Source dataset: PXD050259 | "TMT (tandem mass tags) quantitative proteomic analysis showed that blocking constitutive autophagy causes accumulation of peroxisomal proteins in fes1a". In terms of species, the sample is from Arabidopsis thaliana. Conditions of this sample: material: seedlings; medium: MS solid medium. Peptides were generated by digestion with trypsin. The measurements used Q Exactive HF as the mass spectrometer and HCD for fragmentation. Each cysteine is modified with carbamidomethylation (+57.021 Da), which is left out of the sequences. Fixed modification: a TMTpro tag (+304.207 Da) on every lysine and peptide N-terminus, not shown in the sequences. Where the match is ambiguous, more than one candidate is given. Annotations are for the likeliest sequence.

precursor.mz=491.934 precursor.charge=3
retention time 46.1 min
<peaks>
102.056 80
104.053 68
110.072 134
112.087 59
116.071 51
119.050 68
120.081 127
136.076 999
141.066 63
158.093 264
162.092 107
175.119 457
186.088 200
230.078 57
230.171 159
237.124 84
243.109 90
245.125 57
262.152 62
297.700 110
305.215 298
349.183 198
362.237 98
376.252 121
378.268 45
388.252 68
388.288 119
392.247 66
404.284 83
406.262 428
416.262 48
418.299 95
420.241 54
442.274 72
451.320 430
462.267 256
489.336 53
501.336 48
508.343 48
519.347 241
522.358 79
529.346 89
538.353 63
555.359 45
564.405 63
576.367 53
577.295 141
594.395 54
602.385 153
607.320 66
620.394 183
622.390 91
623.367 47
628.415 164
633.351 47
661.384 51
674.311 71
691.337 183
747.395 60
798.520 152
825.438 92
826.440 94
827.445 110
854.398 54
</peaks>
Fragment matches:
175.119 y1 +R
262.152 y2 +S
349.183 y3 +S
462.267 y4 +L
577.295 y5 +D
691.337 y6 +N
854.398 y7 +Y
406.262 b1 +T
519.347 b2 +I
620.394 b3 +T
158.093 y1-NH3
245.125 y2-NH3
674.311 y6-NH3
501.336 b2-H2O
602.385 b3-H2O
378.268 a1
230.078 internal ND
112.087 imm(R-NH3)
136.076 imm(Y)
305.215 whole tag
Assignment: TITYNDLSSR (almost certain, 99%)
Modified residues: only the fixed ones; Calculated mass: 1472.7796 Da; Share of listed intensity explained: 51%; Backbone bonds with an ion: 9 of 9; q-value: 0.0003; Order not fixed by the main ion series: none